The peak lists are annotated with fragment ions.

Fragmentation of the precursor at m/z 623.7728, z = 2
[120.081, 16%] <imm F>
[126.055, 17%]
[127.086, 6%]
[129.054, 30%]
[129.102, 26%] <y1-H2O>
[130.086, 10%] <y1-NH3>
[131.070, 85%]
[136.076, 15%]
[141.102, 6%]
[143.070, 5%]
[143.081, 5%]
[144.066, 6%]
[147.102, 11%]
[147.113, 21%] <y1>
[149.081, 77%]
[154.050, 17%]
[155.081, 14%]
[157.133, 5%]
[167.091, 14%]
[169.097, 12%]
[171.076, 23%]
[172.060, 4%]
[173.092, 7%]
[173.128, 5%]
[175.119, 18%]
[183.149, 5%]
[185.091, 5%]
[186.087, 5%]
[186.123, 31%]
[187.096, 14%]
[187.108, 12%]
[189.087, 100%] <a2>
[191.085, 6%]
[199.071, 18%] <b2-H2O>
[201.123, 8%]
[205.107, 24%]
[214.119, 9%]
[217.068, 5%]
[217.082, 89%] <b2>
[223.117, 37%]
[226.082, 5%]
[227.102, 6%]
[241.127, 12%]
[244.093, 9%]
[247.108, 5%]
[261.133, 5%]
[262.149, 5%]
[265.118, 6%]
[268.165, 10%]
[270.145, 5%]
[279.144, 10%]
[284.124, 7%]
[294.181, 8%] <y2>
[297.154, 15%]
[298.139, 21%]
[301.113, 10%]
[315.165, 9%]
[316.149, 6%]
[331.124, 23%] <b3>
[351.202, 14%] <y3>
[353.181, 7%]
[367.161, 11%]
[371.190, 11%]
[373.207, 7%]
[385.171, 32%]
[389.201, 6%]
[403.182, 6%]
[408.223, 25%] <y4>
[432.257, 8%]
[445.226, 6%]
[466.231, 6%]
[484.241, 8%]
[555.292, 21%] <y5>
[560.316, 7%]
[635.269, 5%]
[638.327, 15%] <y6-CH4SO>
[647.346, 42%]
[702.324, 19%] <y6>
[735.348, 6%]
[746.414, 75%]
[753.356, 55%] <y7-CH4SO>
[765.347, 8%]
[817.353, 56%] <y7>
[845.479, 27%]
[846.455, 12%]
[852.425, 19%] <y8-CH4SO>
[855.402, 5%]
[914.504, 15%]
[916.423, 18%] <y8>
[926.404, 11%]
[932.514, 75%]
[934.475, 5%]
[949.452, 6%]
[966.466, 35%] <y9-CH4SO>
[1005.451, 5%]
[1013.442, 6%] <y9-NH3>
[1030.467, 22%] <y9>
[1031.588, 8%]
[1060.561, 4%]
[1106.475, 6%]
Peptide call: SENVDM(ox)FGGFK
How sure: very strong, 99%
Modifications: oxidation on M6; Formula: C54H79N13O19S; Theoretical neutral mass: 1245.5336 Da; Precursor mass error: -2.0 ppm; Share of listed intensity explained: 36%; Bonds covered: 9 of 10; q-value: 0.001; Protein: Rhodanese domain-containing protein (AXG93_4295s1340, A0A176WAV0); Location: 163-173; Organism: Marchantia polymorpha; Observed mass: 1245.531 Da; Residues whose order the peaks leave open: S1-E2
Probably co-isolated: DTVSVVSQGLSR (2+), giving y1 175.119, y2 262.149, b3 316.149, b4 403.182, y4 432.257, y5 560.316, y6 647.346, y7 746.414, y8 845.479, y9 932.514, y10 1031.588

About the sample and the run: Origin (species): Marchantia polymorpha. Proteins were subjected to digestion with trypsin. Spectra were recorded on Orbitrap Exploris 480 using HCD fragmentation.